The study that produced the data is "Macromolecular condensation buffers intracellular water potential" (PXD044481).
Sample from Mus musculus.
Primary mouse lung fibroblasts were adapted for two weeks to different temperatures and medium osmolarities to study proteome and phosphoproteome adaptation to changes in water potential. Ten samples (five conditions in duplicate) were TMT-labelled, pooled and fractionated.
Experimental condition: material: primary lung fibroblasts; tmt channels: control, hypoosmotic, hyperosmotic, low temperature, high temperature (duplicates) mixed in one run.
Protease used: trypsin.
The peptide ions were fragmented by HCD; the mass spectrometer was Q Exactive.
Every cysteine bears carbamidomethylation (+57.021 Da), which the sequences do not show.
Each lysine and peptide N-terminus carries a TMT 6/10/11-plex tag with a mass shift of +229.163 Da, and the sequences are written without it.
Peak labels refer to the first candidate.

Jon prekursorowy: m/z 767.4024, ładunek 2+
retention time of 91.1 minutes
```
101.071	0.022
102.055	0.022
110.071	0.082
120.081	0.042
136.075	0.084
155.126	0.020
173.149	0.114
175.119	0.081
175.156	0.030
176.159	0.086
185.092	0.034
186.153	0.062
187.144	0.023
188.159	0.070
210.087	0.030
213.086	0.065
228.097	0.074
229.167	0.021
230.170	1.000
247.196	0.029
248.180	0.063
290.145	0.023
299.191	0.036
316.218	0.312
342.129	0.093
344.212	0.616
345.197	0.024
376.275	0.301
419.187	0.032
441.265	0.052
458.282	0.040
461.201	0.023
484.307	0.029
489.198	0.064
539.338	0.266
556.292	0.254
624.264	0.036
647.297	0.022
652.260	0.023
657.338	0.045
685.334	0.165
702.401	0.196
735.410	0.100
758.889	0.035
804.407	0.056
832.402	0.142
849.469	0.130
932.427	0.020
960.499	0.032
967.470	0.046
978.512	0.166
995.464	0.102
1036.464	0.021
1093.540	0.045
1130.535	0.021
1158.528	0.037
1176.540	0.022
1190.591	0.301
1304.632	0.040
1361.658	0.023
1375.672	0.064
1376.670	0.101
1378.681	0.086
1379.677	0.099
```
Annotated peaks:
376.275,y1
539.338,y2
702.401,y3
849.469,y4
978.512,y5
1093.540,y6
1190.591,y7
344.212,b1
441.265,b2
556.292,b3
685.334,b4
832.402,b5
995.464,b6
1158.528,b7
960.499,y5-H2O
316.218,a1
657.338,a4
804.407,a5
967.470,a6
1130.535,a7
758.889,p-NH3++
185.092,internal PD-CO
213.086,internal PD
342.129,internal PDE
489.198,internal PDEF
652.260,internal PDEFY
102.055,immonium E
120.081,immonium F
136.075,immonium Y
230.170,cleaved tag
Shortlist: {"NPDEFYYK": "confident, 99%"}
Molecular formula: C67[13C]8H106N12[15N]2O20 | Calculated monoisotopic mass: 1532.7917 Da | Matched intensity: 74% | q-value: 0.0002 | From protein: Probable U3 small nucleolar RNA-associated protein 11 (Utp11, Q9CZJ1) | Protein positions: 62-69 | Protein's organism: Mus musculus | Measured neutral mass: 1532.790 Da | Order taken from the database: none